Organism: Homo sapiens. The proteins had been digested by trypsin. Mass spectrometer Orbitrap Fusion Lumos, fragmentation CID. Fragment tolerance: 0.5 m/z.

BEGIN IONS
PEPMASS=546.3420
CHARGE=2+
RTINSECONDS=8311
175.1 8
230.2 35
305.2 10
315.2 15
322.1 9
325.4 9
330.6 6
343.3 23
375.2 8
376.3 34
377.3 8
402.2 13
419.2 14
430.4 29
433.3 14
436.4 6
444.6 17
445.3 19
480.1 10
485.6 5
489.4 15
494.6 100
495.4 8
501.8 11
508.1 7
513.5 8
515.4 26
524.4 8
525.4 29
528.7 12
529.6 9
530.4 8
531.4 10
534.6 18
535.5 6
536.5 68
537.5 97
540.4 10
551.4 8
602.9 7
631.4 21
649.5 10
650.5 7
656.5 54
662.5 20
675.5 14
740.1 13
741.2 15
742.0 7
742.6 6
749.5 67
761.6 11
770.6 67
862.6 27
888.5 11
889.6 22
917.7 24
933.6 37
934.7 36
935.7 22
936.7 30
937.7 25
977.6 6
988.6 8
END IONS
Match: (tmt)-LSLINFR 90%
Calculated monoisotopic mass: 1090.6702 Da; Precursor mass error: -0.7 ppm; From protein: Nucleolar pre-ribosomal-associated protein 1 (URB1, O60287); Position in protein: 1556-1562; Organism: Homo sapiens; Observed mass: 1090.669 Da
Peak annotations: y1 at 175.1; y2-NH3 at 305.2; b1 at 343.3; b2 at 430.4; y3 at 436.4; a3 at 515.4; b3-H2O at 525.4; p-H2O^2+ at 537.5; b4 at 656.5; y5 at 662.5; a5 at 742.6; y6 at 749.5; b5 at 770.6; a6 at 889.6; b6 at 917.7